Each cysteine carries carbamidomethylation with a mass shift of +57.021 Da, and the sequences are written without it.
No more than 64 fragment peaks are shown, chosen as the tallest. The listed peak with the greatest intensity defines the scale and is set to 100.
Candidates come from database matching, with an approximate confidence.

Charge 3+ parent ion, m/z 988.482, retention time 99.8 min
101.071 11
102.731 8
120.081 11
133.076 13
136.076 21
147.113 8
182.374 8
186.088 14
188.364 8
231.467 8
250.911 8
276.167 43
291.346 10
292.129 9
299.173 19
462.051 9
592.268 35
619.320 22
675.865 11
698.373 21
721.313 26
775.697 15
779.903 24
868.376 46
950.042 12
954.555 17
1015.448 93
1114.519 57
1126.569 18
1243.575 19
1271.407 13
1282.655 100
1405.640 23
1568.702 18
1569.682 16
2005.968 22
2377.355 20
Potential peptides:
* NALIYVHK[Glutaryl]NDIYYQVFFEGGSDTR (40%)
* something unlisted (60%)
Neutral mass: 2962.424 Da
Marked peaks: 276.167 y2; 592.268 y6; 721.313 y7; 868.376 y8; 1015.448 y9; 1114.519 y10; 1405.640 y12; 1568.702 y13; 186.088 b2; 299.173 b3; 1282.655 b10; 698.373 b11 2+; 779.903 b12 2+; 292.129 int(YQ); 101.071 Q immonium; 120.081 F immonium; 136.076 Y immonium

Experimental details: The origin of the sample is Apis mellifera. Recorded for this sample: material: crude venom. The peptides come from proteins digested with trypsin. MS instrument: Q Exactive HF-X.